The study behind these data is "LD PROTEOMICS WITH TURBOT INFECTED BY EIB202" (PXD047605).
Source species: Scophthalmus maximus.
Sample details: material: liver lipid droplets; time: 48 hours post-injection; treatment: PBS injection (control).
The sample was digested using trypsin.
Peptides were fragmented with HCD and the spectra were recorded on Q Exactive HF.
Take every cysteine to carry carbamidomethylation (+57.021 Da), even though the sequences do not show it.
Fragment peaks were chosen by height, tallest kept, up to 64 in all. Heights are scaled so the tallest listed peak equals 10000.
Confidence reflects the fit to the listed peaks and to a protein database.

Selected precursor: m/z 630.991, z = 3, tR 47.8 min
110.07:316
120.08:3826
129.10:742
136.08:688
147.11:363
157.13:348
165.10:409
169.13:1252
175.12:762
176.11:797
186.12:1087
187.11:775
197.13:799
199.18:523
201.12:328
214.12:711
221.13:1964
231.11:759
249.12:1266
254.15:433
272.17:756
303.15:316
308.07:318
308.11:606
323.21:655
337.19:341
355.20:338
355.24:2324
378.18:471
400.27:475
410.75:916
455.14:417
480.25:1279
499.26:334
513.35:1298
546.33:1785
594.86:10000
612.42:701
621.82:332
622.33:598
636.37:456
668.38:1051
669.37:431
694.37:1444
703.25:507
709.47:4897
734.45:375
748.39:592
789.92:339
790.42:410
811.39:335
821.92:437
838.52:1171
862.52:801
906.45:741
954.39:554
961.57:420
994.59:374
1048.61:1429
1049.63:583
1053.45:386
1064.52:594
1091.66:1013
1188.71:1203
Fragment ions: y1 +R 175.12 | y2 +P 272.17 | y3 +K 400.27 | y4 +L 513.35 | y5 +V 612.42 | y6 +P 709.47 | y6²⁺ 355.24 | y7 +E 838.52 | y9 +GV 994.59 | y10 +P 1091.66 | y10²⁺ 546.33 | y11 +P 1188.71 | y11²⁺ 594.86 | y12²⁺ +M[Oxidation] 668.38 | y13²⁺ +C 748.39 | y14²⁺ +F 821.92 | b2 +FT 249.12 | b5 +FCM[Oxidation] 703.25 | b8 +PPG 954.39 | b9 +V 1053.45 | y7-H2O²⁺ 410.75 | y12-CH4SO²⁺ 636.37 | y14-CH4SO²⁺ 789.92 | b2-H2O 231.11 | b3-H2O 378.18 | a2 221.13 | PV-CO internal 169.13 | PV internal 197.13 | PGV internal 254.15 | FC internal 308.11 | FCM[Oxidation] internal 455.14 | PPGVE internal 480.25 | immonium F 120.08 | y14-CH4SO²⁺+i 790.42
Likeliest peptide: FTFCM[Oxidation]PPGVEPVLKPR
Match probability: 99%
Modifications: oxidation on M5 | Bond coverage: 14 of 15 | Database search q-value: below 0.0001 | Precursor neutral mass: 1889.951 Da | Order taken from the database: F1-T2